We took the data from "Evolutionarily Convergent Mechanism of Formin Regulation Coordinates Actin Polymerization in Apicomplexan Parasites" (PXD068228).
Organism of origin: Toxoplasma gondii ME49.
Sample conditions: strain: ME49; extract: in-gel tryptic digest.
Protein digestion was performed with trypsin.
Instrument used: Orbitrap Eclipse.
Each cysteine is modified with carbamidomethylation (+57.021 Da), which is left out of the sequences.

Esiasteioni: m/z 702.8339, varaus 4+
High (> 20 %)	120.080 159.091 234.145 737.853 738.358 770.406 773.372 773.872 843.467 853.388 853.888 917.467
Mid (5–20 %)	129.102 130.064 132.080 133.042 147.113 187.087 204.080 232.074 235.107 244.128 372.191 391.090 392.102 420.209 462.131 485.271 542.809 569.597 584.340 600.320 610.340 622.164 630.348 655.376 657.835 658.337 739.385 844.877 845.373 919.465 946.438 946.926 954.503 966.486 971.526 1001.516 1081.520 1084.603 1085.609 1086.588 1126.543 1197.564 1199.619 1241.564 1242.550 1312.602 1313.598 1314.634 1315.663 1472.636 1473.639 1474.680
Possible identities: {"DKQLVADFWCACDDIQGRPIADSK": "99%"}
Theoretical neutral mass: 2807.3007 Da | Error: +2.1 ppm | Matched intensity: 72%
Peak identities: 159.091 imm(W); 234.145 y2; 773.872 y14^2+ M+1; 773.372 y14^2+; 738.358 y13^2+ M+1; 853.388 y15^2+; 737.853 y13^2+; 120.080 imm(F); 917.467 b8; 770.406 b7; 843.467 y8; 658.337 y12^2+ M+1; 657.835 y12^2+; 971.526 y9; 584.340 b5; 845.373 y15-NH3^2+ M+1; 204.080 internal CA-CO; 129.102 y1-H2O; 630.348 y6; 485.271 b4; 844.877 y15-NH3^2+; 600.320 y11^2+; 232.074 internal CA; 133.042 imm(C(cam)); 391.090 internal CDD; 420.209 y4; 655.376 b6; 542.809 y10^2+; 1474.680 y13; 1085.609 y10 M+1; 1199.619 y11; 244.128 b2; 1084.603 y10; 462.131 internal ACDD; 946.438 y16^2+; 147.113 y1; 372.191 b3; 954.503 y9-NH3